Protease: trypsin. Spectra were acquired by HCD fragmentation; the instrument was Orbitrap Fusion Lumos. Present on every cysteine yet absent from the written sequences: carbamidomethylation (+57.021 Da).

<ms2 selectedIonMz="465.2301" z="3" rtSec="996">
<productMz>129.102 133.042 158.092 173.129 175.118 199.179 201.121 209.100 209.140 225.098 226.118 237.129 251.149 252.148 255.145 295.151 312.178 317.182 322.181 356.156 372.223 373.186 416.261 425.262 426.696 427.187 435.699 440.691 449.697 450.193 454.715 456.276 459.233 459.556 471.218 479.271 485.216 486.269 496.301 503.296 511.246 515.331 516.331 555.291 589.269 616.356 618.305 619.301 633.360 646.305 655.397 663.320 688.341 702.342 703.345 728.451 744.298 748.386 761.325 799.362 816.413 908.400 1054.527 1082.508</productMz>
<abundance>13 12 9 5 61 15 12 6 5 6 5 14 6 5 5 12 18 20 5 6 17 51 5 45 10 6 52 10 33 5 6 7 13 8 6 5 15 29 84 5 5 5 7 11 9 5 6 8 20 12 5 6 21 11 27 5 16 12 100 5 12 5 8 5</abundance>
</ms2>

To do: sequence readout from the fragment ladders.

The uncharged mass of the precursor at m/z 465.2301 (3+) is 1392.668 Da.

y series, read from the C-terminus, beginning at water plus a proton (19.018):
y1 175.118: +156.100 = R
y2 312.178: +137.060 = H
y3 425.262: +113.084 = L/I
y4 496.301: +71.039 = A
y5 633.360: +137.059 = H
y6 748.386: +115.026 = D
Delta mass, final y ion to intact peptide (MH+): 645.29 = a gap, not read here

Starting from a proton (1.007), the b series reads from the N-terminus:
b 373.186: +372.179 = a gap, not read here
b 486.269: +113.083 = L/I
b 646.305: +160.036 = C(+57.02)
b 761.325: +115.020 = D
b 1082.508: +321.183 = a gap, not read here
From: last b ion; to: whole peptide (MH+ - H2O); difference: 293.16 = perhaps H + R (order unknown)

So far the sequence reads (372.179 Da)LCDHALHR, with masses in place of the unread parts. L stands for leucine or isoleucine, which have the same mass.

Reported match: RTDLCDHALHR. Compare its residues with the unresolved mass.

372.179: RTD, 372.176 by calculation
Its calculated mass is 1392.668 Da, and the precursor gives 1392.668.

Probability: 0.99
Matched peaks:
- y1, 175.118
- y2, 312.178
- y3, 425.262
- y4, 496.301
- y5, 633.360
- y5^2, 317.182
- y6, 748.386
- y7^2, 454.715
- y8^2, 511.246
- y10^2, 619.301
- b3, 373.186
- b4, 486.269
- b5, 646.305
- b6, 761.325
- b7^2, 449.697
- b8^2, 485.216
- b9, 1082.508
- y1-NH3, 158.092
- y2-NH3, 295.151
- y4-NH3, 479.271
- b3-NH3, 356.156
- b6-NH3, 744.298
- b7-H2O^2, 440.691
- a5, 618.305
- p-H2O^3, 459.233
- p-NH3^3, 459.556
- int(LH), 251.149
- immonium C(cam), 133.042